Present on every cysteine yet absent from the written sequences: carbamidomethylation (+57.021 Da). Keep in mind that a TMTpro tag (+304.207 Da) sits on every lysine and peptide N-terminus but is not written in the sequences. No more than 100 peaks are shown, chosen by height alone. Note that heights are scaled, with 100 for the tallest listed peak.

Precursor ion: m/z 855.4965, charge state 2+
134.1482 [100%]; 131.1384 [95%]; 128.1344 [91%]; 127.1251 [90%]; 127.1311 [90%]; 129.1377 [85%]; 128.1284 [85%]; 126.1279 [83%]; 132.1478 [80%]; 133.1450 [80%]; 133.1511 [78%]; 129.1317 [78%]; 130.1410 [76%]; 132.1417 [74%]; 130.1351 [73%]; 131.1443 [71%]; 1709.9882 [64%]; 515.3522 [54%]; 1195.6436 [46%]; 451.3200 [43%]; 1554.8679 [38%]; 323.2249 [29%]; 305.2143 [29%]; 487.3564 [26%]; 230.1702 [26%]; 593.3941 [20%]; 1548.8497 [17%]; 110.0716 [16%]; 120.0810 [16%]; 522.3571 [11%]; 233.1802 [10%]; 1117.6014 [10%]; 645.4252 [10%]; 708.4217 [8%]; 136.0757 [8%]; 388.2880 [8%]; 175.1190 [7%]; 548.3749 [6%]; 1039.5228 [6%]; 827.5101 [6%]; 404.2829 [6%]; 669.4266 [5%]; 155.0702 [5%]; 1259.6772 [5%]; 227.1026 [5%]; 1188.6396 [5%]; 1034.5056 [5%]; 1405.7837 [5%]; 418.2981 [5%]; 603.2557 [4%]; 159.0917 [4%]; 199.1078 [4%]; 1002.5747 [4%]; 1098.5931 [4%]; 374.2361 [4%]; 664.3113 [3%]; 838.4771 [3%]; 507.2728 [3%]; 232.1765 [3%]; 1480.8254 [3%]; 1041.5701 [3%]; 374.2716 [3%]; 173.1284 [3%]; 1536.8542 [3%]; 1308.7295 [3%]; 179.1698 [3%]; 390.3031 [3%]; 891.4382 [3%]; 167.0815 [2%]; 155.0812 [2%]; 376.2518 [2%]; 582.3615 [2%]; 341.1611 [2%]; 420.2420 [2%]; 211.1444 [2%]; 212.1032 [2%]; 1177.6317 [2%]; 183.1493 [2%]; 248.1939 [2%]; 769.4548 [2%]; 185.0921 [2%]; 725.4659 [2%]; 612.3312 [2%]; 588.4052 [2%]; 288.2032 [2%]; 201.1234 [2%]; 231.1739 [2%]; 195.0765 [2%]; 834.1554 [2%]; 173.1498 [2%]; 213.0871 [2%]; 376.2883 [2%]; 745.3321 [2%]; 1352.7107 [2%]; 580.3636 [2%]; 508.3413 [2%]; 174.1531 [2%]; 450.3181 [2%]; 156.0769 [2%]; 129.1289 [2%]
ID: PLPGWFDAAK
Estimated confidence: 0.99
Modified residues: only the fixed ones | Calculated monoisotopic mass: 1708.9798 Da | Intensity explained: 85% | Cleavages seen: 8 of 9 | Protein: Alpha-L-fucosidase (FUCA1, A0A9F2WEG3) | Residues the ladder does not order: W5-F6
Peak identities:
mz,ion
451.3200,y1
522.3571,y2
593.3941,y3
708.4217,y4
1041.5701,y6
1098.5931,y7
1195.6436,y8
1308.7295,y9
515.3522,b2
669.4266,b4
1002.5747,b6
1117.6014,b7
1188.6396,b8
1259.6772,b9
1177.6317,y8-H2O
374.2716,a1
487.3564,a2
1709.9882,parent
341.1611,PGW internal
603.2557,PGWFD internal
120.0810,imm. F
159.0917,imm. W
305.2143,cleaved tag
126.1279,reporter
127.1251,reporter
127.1311,reporter
128.1284,reporter
128.1344,reporter
129.1289,reporter
129.1317,reporter
129.1377,reporter
130.1351,reporter
130.1410,reporter
131.1384,reporter
131.1443,reporter
132.1417,reporter
132.1478,reporter
133.1450,reporter
133.1511,reporter
134.1482,reporter

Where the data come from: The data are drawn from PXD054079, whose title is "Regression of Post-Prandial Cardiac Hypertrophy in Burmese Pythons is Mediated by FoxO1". In terms of species, the sample is from Python bivittatus. Conditions of this sample: material: heart ventricle tissue; mixed: pooled feeding timepoints (TMT multiplex). Cleaved with trypsin. The measurements were made on Q Exactive HF-X. Multiply charged fragments may be listed at their singly charged m/z, since the data were charge-deconvoluted.